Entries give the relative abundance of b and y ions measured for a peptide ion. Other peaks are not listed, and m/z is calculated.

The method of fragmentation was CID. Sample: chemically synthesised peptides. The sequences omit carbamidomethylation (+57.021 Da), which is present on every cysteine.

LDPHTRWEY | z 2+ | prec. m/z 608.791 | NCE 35
446.209 = 4 (y6++)
463.230 = 1 (b4)
494.735 = 100 (y7++)
518.254 = 14 (b8++)
552.249 = 2 (y8++)
564.278 = 2 (b5)
653.304 = 1 (y4)
720.379 = 1 (b6)
754.352 = 5 (y5)
891.411 = 1 (y6)
906.458 = 1 (b7)
988.464 = 2 (y7)
1035.501 = 1 (b8)

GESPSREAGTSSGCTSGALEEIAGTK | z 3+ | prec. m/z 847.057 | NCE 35
274.103 = 1 (b3)
305.182 = 16 (y3)
376.219 = 20 (y4)
486.723 = 4 (b10++)
489.303 = 15 (y5)
530.239 = 3 (b11++)
538.285 = 4 (y11++)
573.755 = 5 (b12++)
588.809 = 6 (y12++)
602.265 = 10 (b13++)
614.289 = 9 (b6)
618.346 = 35 (y6)
668.824 = 15 (y13++)
682.281 = 19 (b14++)
697.335 = 10 (y14++)
732.805 = 33 (b15++)
740.851 = 19 (y15++)
743.332 = 10 (b7)
747.388 = 87 (y7)
776.321 = 35 (b16++)
784.367 = 28 (y16++)
804.831 = 57 (b17++)
814.369 = 25 (b8)
834.891 = 67 (y17++)
860.472 = 72 (y8)
863.402 = 11 (y18++)
871.390 = 11 (b9)
896.892 = 42 (b19++)
898.920 = 6 (y19++)
931.509 = 33 (y9)
961.413 = 33 (b20++)
963.441 = 4 (y20++)
972.438 = 27 (b10)
988.531 = 100 (y10)
1025.935 = 22 (b21++)
1041.492 = 5 (y21++)
1059.470 = 18 (b11)
1075.563 = 75 (y11)
1082.477 = 43 (b22++)
1085.008 = 4 (y22++)
1117.995 = 56 (b23++)
1133.534 = 16 (y23++)
1146.502 = 23 (b12)
1176.611 = 51 (y12)
1197.030 = 28 (b25++)
1203.524 = 11 (b13)
1336.641 = 11 (y13)
1363.554 = 9 (b14)
1393.663 = 13 (y14)
1464.602 = 3 (b15)
1480.695 = 5 (y15)
1567.727 = 1 (y16)

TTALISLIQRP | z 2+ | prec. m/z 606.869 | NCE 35
272.172 = 6 (y2)
387.224 = 2 (b4)
400.230 = 5 (y3)
500.308 = 7 (b5)
513.314 = 7 (y4)
549.338 = 100 (b10++)
556.345 = 2 (y10++)
700.424 = 2 (b7)
713.430 = 7 (y6)
813.508 = 3 (b8)
826.515 = 2 (y7)
941.567 = 5 (b9)
1097.668 = 16 (b10)

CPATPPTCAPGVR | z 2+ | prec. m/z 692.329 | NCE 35
258.091 = 3 (b2)
329.128 = 9 (b3)
428.262 = 3 (y4)
430.175 = 29 (b4)
477.745 = 23 (y9++)
499.299 = 1 (y5)
528.269 = 1 (y10++)
563.787 = 2 (y11++)
612.314 = 2 (y12++)
659.329 = 4 (y6)
725.329 = 1 (b7)
857.430 = 4 (y8)
885.359 = 2 (b8)
954.483 = 100 (y9)
956.396 = 3 (b9)
1055.530 = 9 (y10)
1126.567 = 3 (y11)
1209.539 = 1 (b12)

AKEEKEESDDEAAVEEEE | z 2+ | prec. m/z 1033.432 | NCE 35
329.182 = 1 (b3)
406.146 = 4 (y3)
458.225 = 4 (b4)
535.188 = 12 (y4)
586.320 = 9 (b5)
634.257 = 14 (y5)
681.289 = 3 (b12++)
705.294 = 11 (y6)
715.362 = 8 (b6)
716.807 = 7 (b13++)
766.342 = 12 (b14++)
776.331 = 10 (y7)
830.863 = 21 (b15++)
844.405 = 24 (b7)
895.384 = 41 (b16++)
905.373 = 13 (y8)
931.437 = 10 (b8)
959.905 = 75 (b17++)
997.913 = 2 (y17++)
1020.400 = 5 (y9)
1046.464 = 22 (b9)
1135.427 = 1 (y10)
1161.491 = 38 (b10)
1222.459 = 9 (y11)
1290.533 = 32 (b11)
1351.502 = 4 (y12)
1361.570 = 44 (b12)
1432.607 = 55 (b13)
1480.545 = 4 (y13)
1531.676 = 100 (b14)
1608.640 = 6 (y14)
1660.718 = 20 (b15)
1737.682 = 4 (y15)
1789.761 = 4 (b16)
1866.725 = 5 (y16)

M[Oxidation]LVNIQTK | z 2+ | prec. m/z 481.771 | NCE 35
147.113 = 3 (y1)
248.160 = 10 (y2)
261.127 = 31 (b2)
360.195 = 45 (b3)
376.219 = 12 (y3)
474.238 = 8 (b4)
489.303 = 10 (y4)
587.322 = 12 (b5)
603.346 = 79 (y5)
702.414 = 100 (y6)
715.381 = 6 (b6)
815.499 = 8 (y7)
816.428 = 5 (b7)